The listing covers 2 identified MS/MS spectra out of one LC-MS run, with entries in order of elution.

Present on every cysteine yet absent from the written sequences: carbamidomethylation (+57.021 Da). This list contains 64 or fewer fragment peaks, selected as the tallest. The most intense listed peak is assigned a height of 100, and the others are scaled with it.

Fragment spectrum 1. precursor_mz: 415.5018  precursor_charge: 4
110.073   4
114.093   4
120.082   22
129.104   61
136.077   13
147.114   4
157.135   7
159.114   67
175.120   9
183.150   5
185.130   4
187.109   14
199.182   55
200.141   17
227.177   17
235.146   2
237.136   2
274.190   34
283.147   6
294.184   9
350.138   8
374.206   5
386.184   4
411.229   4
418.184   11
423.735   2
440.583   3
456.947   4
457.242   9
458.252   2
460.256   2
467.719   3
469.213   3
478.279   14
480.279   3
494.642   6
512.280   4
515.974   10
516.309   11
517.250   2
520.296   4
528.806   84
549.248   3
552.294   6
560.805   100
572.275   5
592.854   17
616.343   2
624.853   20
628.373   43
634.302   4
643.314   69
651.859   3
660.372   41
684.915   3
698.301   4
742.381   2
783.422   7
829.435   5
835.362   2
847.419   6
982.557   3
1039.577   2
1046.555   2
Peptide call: ILIAKPIM(ox)FRGEVR 0.99
Precursor mass error: +4.8 ppm; Bonds covered: 9 of 13; Measured neutral mass: 1657.978 Da
Peak labels: 120.082 is Imm-F | 175.120 is y1 | 199.182 is a2 | 227.177 is b2 | 274.190 is y2 | 374.206 is y9(3+) | 440.583 is y11(3+) | 460.256 is y4 | 478.279 is y12(3+) | 480.279 is y8-64(2+) | 512.280 is y8(2+) | 515.974 is y13(3+) | 516.309 is y13(3+) isotope | 528.806 is y9-64(2+) | 552.294 is y9-17(2+) | 560.805 is y9(2+) | 592.854 is y10-64(2+) | 616.343 is y10-17(2+) | 624.853 is y10(2+) | 628.373 is y11-64(2+) | 651.859 is y11-17(2+) | 660.372 is y11(2+)

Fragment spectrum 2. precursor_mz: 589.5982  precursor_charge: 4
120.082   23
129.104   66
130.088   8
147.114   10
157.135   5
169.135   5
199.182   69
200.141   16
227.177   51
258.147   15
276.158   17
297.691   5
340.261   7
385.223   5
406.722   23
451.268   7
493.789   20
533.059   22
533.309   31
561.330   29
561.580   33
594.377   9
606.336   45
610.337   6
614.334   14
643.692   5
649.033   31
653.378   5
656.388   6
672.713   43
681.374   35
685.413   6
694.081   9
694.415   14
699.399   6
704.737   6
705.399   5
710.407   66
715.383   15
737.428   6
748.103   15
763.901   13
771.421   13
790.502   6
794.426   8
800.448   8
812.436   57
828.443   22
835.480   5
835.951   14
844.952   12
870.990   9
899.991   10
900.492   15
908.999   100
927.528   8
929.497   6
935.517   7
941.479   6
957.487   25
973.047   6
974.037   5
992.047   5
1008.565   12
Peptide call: ILIAKPIMFRGEVRLNVEEK 0.90
Precursor mass error: +5.5 ppm; Bonds covered: 8 of 19; Measured neutral mass: 2354.364 Da
Peak labels: 120.082 is Imm-F | 129.104 is y1-18 | 130.088 is y1-17 | 147.114 is y1 | 199.182 is a2 | 200.141 is AK internal | 227.177 is b2 | 258.147 is y2-18 | 276.158 is y2 | 340.261 is b3 | 385.223 is EVR internal | 493.789 is y8(2+) | 533.059 is y18(4+) | 533.309 is y18(4+) isotope | 561.330 is y19(4+) | 561.580 is y19(4+) isotope | 606.336 is y15(3+) | 649.033 is y16(3+) | 672.713 is y17(3+) | 685.413 is b12(2+) | 694.081 is b18(3+) | 694.415 is b18(3+) isotope | 710.407 is y18(3+) | 748.103 is y19(3+) | 899.991 is y15-18(2+) | 900.492 is y15-17(2+) | 908.999 is y15(2+) | 973.047 is y16(2+) | 1008.565 is y17(2+)

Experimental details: The material is from Homo sapiens. Proteins were subjected to digestion with trypsin. Fragmented using HCD.